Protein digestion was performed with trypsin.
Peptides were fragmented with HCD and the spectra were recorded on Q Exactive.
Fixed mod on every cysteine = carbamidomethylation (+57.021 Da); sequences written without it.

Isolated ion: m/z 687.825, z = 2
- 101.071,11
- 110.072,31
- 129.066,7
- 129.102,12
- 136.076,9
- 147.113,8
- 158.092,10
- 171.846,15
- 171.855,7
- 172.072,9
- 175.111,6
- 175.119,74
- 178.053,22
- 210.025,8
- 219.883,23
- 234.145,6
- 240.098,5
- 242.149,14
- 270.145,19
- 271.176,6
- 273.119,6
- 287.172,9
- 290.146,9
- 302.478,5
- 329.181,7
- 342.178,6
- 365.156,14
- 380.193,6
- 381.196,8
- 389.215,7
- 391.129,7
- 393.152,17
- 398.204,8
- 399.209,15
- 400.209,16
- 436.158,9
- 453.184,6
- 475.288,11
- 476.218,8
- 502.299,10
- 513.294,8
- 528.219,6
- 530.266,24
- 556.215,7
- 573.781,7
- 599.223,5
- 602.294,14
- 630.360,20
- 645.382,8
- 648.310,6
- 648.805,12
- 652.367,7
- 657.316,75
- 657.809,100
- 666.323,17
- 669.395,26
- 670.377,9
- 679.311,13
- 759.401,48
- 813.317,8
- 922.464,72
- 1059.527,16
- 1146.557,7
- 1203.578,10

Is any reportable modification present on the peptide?
Yes. On the peptide: carbamylation on the N-terminus.

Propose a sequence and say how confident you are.
(+43.01)-QGSHYEQLVDR
Reliability: 85%
Not ruled out: something unlisted 15%

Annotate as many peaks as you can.
175.119 y1; 290.146 y2; 389.215 y3; 502.299 y4; 630.360 y5; 759.401 y6; 922.464 y7; 1059.527 y8; 530.266 y8^2+; 1146.557 y9; 573.781 y9^2+; 1203.578 y10; 602.294 y10^2+; 172.072 b1; 453.184 b4; 158.092 y1-17; 273.119 y2-17; 436.158 b4-17; 599.223 b5-17; 679.311 p-17^2+; 242.149 int QL; 101.071 imm. Q; 110.072 imm. H; 136.076 imm. Y